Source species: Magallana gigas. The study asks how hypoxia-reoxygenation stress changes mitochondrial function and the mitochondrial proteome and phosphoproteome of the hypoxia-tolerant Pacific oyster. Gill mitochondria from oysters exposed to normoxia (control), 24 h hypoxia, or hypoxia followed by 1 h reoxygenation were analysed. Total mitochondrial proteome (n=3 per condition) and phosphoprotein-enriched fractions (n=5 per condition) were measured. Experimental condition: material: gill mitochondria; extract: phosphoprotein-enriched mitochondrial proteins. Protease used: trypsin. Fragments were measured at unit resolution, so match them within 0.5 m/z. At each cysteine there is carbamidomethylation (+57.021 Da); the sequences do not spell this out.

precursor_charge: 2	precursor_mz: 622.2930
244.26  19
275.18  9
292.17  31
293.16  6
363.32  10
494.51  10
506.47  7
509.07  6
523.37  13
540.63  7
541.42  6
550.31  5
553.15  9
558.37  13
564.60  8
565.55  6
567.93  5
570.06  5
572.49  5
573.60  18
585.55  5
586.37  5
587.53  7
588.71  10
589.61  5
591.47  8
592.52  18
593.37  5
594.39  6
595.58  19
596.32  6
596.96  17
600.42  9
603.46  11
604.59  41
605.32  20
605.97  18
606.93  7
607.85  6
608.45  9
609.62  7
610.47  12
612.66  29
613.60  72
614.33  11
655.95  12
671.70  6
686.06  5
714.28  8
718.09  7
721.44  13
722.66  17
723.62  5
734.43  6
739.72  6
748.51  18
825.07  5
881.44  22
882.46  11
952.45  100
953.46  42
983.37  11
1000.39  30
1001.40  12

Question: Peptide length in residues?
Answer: Residues: 10.

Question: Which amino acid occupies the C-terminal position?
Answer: The residue is lysine (K).

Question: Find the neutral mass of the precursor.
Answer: 1242.571 Da, calculated as (m/z − 1.00728) × 2.

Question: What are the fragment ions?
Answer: 244.26 -> y(2) +PK, 558.37 -> y(5) +SNI, 721.44 -> y(6) +Y, 881.44 -> y(7) +C, 952.45 -> y(8) +A, 292.17 -> b(2) +YQ, 363.32 -> b(3) +A, 523.37 -> b(4) +C, 1000.39 -> b(8), 275.18 -> b(2)-NH3, 983.37 -> b(8)-NH3, 613.60 -> parent-H2O++, 882.46 -> y(7) isotope, 953.46 -> y(8) isotope, 1001.40 -> b(8) isotope

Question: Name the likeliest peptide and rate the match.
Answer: YQACYSNIPK
Confidence in the match: very high